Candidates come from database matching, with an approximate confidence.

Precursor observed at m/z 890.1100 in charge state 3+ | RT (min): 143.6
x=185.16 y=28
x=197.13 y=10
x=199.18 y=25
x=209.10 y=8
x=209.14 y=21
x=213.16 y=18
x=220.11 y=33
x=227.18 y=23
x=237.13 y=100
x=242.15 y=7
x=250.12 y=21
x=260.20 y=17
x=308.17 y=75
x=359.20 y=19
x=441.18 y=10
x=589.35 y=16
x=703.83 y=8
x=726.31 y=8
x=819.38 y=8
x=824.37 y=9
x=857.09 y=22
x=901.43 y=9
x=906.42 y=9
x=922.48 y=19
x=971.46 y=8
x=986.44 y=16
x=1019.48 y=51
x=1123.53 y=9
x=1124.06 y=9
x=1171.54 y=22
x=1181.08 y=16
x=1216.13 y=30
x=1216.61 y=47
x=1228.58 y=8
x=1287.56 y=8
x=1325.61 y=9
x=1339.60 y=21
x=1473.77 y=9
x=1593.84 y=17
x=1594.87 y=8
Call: VHAIQC[+57.0215]DVRDPDMVQNTVSELIK selected as M+1 (prob. 50%) or VHAIQC[+57.0215]DVRDPDMVQ[+0.9840]NTVSELIK (prob. 15%) or VHAIQC[+57.0215]DVRDPDMVQN[+0.9840]TVSELIK (prob. 15%) or VHAIQ[+0.9840]C[+57.0215]DVRDPDMVQNTVSELIK (prob. 5%)
Source protein: 2,4-dienoyl-CoA reductase [(3E)-enoyl-CoA-producing], mitochondrial (DECR1, Q16698); Position in protein: 111-133; Organism: Homo sapiens
What each peak is, assuming the first: 260.20 (y2), 589.35 (y5), 922.48 (y16(2+)), 237.13 (b2), 308.17 (b3), 824.37 (b7), 703.83 (b12(2+)), 209.14 (a2)

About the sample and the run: Sample from Homo sapiens. Conditions of this sample: material: colon mucosa biopsy (sigmoid); clinical group: ulcerative colitis (non-inflamed tissue); method: nanoLC C18, Q Exactive Plus, positive DDA, label-free. Enzymatic digestion was performed using trypsin. The data were collected using HCD fragmentation.